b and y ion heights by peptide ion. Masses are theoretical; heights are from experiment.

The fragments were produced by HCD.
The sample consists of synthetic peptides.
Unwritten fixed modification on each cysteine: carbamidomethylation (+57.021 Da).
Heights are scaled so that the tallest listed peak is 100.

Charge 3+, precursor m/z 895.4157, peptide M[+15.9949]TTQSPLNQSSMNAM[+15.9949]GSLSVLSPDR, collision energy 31
175.119	63	y1
249.090	42	b2
387.199	73	y3
474.231	100	y4
478.197	10	b4
565.229	24	b5
587.315	51	y5
686.383	16	y6
747.358	6	y14++
773.415	61	y7
886.499	23	y8
889.408	30	b8
973.531	15	y9
1017.467	18	b9
1030.553	73	y10
1060.509	1	y20++
1177.588	27	y11
1248.625	5	y12
1322.572	2	b12
1362.668	17	y13
1507.652	8	b14

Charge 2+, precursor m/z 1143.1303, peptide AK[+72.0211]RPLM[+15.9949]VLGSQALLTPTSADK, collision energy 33
420.209	21	y4
428.262	16	b3
618.309	100	y6
719.357	45	y7

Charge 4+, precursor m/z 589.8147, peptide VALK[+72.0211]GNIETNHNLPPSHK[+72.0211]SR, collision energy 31
171.113	91	b2
175.119	34	y1
262.151	18	y2
271.171	2	b5++
284.197	12	b3
294.159	21	y7+++
300.167	17	y4++
343.683	1	y5++
384.734	3	b7++
392.209	8	y6++
415.555	10	y10+++
440.735	64	y7++
462.267	16	y3
484.313	5	b4
487.252	6	y12+++
497.277	1	y8++
530.266	11	y13+++
541.334	1	b5
567.960	7	y14+++
599.326	9	y4
605.975	6	y15+++
622.828	6	y10++
624.982	44	y16+++
655.377	3	b6
679.850	1	y11++
691.687	29	y17+++
729.382	15	y18+++
730.374	17	y12++
768.461	1	b7
783.411	52	y6
787.420	1	b14++
794.895	25	y13++
851.437	27	y14++
879.463	1	b16++
880.464	100	y7
908.458	8	y15++
936.969	27	y16++
998.552	1	b9
1037.027	7	y17++
1091.566	1	b19++
1107.591	4	y9
1244.649	1	y10
1358.692	1	y11